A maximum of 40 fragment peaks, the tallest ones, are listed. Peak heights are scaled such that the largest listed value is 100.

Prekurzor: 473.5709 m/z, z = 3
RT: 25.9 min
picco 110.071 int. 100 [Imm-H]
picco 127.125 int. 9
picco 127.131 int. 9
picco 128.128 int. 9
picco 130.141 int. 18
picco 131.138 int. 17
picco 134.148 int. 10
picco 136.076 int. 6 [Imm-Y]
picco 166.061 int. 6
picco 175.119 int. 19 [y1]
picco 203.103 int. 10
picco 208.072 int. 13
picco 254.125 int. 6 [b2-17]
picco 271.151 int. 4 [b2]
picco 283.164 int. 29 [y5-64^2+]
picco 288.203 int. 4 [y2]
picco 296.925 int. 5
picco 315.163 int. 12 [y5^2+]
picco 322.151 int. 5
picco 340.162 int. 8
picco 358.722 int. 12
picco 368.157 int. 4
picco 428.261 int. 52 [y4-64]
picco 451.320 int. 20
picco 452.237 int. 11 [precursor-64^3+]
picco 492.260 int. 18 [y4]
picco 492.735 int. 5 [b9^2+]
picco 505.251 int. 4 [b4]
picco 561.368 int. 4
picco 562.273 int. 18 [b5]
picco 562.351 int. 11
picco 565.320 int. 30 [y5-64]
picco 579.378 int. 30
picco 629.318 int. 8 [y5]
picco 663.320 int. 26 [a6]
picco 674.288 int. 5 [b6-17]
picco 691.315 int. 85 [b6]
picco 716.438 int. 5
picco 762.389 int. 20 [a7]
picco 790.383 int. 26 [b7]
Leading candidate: NRYAGEVHGM[+15.9949]IR
Posterior probability: 99%
Modifications: oxidation on M10
Matched intensity: 70%
Bond coverage: 9 of 11
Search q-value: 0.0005
Protein: Phosphatidylinositol 4-kinase alpha (Pi4ka, E9Q3L2)
Residues: 1150-1161
Stretches of unproven order: N1-R2, Y3-A4

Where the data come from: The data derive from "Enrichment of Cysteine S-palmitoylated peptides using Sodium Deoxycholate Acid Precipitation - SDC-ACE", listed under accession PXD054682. Species in the dataset: Acyrthosiphon pisum and Mus musculus. Digestion: trypsin. Note that fragmentation was by HCD.